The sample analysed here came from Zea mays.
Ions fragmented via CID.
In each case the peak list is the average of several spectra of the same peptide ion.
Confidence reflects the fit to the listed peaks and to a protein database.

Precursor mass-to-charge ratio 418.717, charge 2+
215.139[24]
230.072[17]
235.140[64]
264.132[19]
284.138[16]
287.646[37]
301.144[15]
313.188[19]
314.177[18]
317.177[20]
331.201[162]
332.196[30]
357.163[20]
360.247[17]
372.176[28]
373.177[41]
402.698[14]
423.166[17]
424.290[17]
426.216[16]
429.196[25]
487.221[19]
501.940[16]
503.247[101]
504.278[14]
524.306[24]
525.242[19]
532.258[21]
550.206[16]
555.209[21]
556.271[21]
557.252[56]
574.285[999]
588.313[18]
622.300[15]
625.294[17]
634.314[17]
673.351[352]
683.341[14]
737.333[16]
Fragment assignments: 331.201 = y3; 503.247 = y5; 574.285 = y6; 287.646 = y6^2+; 673.351 = y7; 313.188 = y3-18; 314.177 = y3-17; 556.271 = y6-18; 557.252 = y6-17; 373.177 = b4-18; 235.140 = a2; 230.072 = int. GDG
Suggested sequence: YVAGDGVR
Estimated confidence: firm, 99%
Formula: C36H57N11O12
Share of listed intensity explained: 78%
Bonds covered: 4 of 7
Stretches of unproven order: G4-D5, G6-R8